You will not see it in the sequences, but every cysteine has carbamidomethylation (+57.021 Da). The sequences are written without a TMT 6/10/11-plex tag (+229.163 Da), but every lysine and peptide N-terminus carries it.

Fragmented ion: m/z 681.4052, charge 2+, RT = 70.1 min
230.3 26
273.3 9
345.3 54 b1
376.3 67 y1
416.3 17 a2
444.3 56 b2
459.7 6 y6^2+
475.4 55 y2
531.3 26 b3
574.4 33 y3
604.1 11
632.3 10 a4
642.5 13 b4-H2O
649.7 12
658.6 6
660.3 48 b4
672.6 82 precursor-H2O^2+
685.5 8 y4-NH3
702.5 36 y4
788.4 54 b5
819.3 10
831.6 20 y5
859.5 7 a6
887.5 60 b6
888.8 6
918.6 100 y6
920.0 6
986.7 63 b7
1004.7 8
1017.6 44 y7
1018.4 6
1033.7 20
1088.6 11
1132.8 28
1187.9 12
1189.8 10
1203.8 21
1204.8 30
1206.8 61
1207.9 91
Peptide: DVSEQVVK [almost certain]
PTMs: only the fixed ones | Theoretical neutral mass: 1360.7968 Da | Precursor mass error: -0.7 ppm | Intensity explained: 69% | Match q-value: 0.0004 | Neutral mass: 1360.796 Da

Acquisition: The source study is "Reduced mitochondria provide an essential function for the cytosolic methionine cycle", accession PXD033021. Sample: Paratrimastix pyriformis. Sample details: material: cells; tmt channels: differential centrifugation subcellular fractions (LOPIT). Proteins were digested with trypsin. Spectra were recorded on Orbitrap Fusion using CID fragmentation. The fragment scans are low resolution (about ±0.5 m/z).